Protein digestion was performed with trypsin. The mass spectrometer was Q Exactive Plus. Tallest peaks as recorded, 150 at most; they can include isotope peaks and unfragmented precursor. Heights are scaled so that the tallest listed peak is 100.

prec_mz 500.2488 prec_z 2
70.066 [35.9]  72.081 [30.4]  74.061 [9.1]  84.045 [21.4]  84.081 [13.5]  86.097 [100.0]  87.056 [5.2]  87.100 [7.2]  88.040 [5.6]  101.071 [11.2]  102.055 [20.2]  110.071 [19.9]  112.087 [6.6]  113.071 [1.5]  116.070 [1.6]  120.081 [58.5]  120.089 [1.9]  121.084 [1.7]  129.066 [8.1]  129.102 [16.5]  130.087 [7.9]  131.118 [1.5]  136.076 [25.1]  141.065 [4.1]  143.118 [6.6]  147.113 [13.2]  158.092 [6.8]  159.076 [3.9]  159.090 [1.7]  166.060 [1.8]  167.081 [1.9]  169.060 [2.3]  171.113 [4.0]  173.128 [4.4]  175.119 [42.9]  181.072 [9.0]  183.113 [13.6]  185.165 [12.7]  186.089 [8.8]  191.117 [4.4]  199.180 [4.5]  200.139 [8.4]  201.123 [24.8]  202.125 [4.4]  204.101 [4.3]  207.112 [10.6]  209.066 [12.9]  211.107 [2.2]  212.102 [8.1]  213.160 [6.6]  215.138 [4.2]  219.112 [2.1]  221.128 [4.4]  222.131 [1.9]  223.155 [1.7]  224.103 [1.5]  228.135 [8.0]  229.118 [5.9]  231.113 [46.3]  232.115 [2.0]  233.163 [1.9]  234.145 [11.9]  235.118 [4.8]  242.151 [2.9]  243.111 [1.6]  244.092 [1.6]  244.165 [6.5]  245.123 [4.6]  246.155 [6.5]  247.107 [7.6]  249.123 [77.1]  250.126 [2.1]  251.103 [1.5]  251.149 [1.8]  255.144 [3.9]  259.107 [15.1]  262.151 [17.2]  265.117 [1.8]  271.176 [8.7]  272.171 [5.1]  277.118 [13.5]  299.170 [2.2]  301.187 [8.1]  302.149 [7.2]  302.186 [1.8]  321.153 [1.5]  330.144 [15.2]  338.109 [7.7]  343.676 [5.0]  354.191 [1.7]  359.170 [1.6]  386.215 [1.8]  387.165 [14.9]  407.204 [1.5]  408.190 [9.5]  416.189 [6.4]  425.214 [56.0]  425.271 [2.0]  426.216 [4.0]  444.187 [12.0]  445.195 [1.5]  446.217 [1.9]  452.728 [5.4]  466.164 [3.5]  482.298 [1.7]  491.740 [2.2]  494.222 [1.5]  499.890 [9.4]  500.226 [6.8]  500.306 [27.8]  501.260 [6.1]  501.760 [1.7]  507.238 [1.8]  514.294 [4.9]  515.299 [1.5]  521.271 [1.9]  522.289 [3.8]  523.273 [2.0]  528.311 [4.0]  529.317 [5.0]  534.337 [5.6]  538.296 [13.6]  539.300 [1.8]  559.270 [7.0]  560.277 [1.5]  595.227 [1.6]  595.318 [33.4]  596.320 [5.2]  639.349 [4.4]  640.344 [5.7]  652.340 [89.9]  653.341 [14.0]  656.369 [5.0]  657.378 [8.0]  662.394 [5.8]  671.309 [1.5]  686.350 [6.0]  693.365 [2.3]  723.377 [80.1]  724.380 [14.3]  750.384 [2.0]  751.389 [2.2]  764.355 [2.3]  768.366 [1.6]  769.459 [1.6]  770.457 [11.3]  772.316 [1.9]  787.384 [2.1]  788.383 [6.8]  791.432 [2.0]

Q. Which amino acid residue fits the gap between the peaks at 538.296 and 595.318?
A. For a gap of 57.022, the match is glycine (G), with residue mass 57.021.

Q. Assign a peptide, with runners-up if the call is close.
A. EFAGGIYSR (99%)

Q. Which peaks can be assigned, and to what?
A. 84.045 imm. E-H2O | 86.097 imm. L/I | 87.100 imm. L/I isotope | 101.071 int AG-CO | 102.055 a1 | 112.087 imm. R-NH3 | 120.081 imm. F | 121.084 imm. F isotope | 129.066 int AG | 136.076 imm. Y | 143.118 int GI-CO | 158.092 y1-NH3 | 171.113 int GI | 175.119 y1 | 191.117 int FA-CO | 219.112 int FA | 228.135 int GGI | 245.123 y2-NH3 | 249.123 a2 | 250.126 a2 isotope | 251.103 int YS | 259.107 b2-H2O | 262.151 y2 | 277.118 b2 | 299.170 int AGGI | 330.144 b3-H2O | 387.165 b4-H2O | 407.204 y3-H2O | 408.190 y3-NH3 | 425.214 y3 | 426.216 y3 isotope | 444.187 b5-H2O | 445.195 b5-H2O isotope | 521.271 y4-NH3 | 538.296 y4 | 539.300 y4 isotope | 595.318 y5 | 596.320 y5 isotope | 652.340 y6 | 653.341 y6 isotope | 723.377 y7 | 724.380 y7 isotope

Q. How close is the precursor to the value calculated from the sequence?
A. Expected m/z 500.2483; deviation +0.9 ppm.

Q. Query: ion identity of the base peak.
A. m/z 86.097: imm. L/I, the immonium ion of leucine or isoleucine.